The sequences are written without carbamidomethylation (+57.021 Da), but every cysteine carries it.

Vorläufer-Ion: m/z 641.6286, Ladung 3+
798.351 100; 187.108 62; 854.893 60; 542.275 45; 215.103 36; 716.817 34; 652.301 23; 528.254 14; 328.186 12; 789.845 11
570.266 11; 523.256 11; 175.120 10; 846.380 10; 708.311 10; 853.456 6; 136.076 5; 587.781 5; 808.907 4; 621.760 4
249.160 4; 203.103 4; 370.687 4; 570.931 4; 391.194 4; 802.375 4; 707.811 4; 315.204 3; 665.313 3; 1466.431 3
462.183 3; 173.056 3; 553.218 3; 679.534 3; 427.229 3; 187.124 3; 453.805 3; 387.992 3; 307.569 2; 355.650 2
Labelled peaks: 175.120 = y1; 391.194 = y3; 528.254 = y4; 665.313 = y5; 802.375 = y6; 523.256 = y8++; 587.781 = y9++; 652.301 = y10++; 716.817 = y11++; 798.351 = y12++; 854.893 = y13++; 570.266 = y13+++; 215.103 = b2; 328.186 = b3; 707.811 = y11-H2O++; 708.311 = y11-NH3++; 789.845 = y12-NH3++; 846.380 = y13-NH3++; 187.108 = a2; 136.076 = Imm-Y
Putative peptide: DVIYEEESRHHHSER (confidence 99%)
Molecular formula: C80H119N27O29 | Precursor mass error: -1.4 ppm | Cleavages seen: 11 of 14 | Precursor neutral mass: 1921.864 Da

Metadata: Sample: Homo sapiens. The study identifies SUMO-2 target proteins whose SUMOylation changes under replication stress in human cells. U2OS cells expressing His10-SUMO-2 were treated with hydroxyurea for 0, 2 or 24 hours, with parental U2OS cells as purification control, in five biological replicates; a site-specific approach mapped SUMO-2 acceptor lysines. Conditions of this sample: strain: U2OS; treatment: hydroxyurea; time: 2 h; extract: His10-SUMO-2 conjugate purification (denaturing). The peptides result from digestion with trypsin. The experiment used HCD for fragmentation.